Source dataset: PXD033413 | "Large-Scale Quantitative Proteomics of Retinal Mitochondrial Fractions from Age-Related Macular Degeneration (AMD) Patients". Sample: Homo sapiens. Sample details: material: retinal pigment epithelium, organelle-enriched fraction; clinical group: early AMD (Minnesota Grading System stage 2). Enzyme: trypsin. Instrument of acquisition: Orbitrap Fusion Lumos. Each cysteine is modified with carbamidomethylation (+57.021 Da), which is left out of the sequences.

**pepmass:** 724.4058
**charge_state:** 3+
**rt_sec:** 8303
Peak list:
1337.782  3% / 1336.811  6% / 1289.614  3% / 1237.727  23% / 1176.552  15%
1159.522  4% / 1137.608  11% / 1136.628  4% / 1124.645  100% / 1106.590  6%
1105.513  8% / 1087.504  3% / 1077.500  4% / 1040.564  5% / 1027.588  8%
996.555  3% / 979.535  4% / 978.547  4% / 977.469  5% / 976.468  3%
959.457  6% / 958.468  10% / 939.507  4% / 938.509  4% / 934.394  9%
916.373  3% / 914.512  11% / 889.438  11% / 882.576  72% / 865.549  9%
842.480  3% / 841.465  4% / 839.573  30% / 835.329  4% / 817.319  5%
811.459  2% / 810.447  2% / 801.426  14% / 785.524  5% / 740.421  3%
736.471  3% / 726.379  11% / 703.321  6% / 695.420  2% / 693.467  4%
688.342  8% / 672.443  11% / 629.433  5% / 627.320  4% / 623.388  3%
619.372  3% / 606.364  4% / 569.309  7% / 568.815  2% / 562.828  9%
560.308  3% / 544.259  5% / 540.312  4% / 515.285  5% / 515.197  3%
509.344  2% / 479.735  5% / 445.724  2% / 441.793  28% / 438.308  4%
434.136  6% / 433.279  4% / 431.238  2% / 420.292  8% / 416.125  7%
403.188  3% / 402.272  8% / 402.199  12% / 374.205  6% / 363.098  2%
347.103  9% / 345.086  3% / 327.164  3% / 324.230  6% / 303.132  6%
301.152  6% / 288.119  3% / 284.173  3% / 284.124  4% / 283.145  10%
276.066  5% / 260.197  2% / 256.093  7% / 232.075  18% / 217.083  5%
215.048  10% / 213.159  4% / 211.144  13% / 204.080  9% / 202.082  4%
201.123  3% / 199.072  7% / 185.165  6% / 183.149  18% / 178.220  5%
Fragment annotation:
185.17: a2
213.16: b2
260.20: y2
288.12: int. SEA
324.23: int. IPI
402.27: y4
433.28: y8-17^2
441.79: y8^2
540.31: b5
623.39: int. PILR[Deamidated]AA
672.44: y6
726.38: b7
785.52: y7
865.55: y8-17
882.58: y8
889.44: b8
958.47: b9-18
959.46: b9-17
976.47: b9
1087.50: b10-18
1105.51: b10
1159.52: b11-17
1176.55: b11
Peptide: VLAQQGEYSEAIPILR[Deamidated]AALK (0.90)
Calculated mass: 2170.1998 Da; Error: -1.9 ppm; Explained intensity: 29%; Bond coverage: 12 of 19; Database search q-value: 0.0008; Species: Homo sapiens; Measured neutral mass: 2170.196 Da; Residues the ladder does not order: V1-L2, A3-Q5, G6-E7, L15-R16, L19-K20